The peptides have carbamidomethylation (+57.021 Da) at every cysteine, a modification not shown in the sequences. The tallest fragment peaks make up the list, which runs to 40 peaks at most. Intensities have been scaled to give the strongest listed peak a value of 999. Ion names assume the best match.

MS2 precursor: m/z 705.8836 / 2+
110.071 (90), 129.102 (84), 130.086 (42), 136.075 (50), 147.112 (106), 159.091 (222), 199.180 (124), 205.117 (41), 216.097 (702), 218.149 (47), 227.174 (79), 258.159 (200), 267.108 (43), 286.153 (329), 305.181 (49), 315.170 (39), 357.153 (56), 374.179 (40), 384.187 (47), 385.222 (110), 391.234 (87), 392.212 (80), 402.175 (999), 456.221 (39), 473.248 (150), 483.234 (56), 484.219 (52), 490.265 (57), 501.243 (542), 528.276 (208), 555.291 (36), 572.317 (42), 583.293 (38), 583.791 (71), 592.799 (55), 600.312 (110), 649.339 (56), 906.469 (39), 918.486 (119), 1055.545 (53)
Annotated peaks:
imm H	110.071
y1-H2O	129.102
y1-NH3	130.086
y1	147.112
a2	199.180
y2	218.149
b2	227.174
y3	305.181
y4	392.212
y10^2	528.276
y11-H2O^2	583.791
y11^2	592.799
y12^2	649.339
b8	906.469
y9	918.486
y10	1055.545
Rank 1: LLEHGDQLLSSAK (confidence 0.99)
Modified residues: none
Error: +0.9 ppm
Bond coverage: 9 of 12
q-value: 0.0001
Precursor neutral mass: 1409.753 Da
Order taken from the database: G5-L8

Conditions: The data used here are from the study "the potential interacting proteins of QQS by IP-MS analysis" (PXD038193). Sample organism: Arabidopsis thaliana. The sample: material: anthers; time: flower stage 12-15; genotype: QQS overexpression (35S:QQS-Flag); extract: anti-FLAG immunoprecipitation. The peptides come from proteins digested with trypsin. Mass spectrometer LTQ, fragmentation HCD.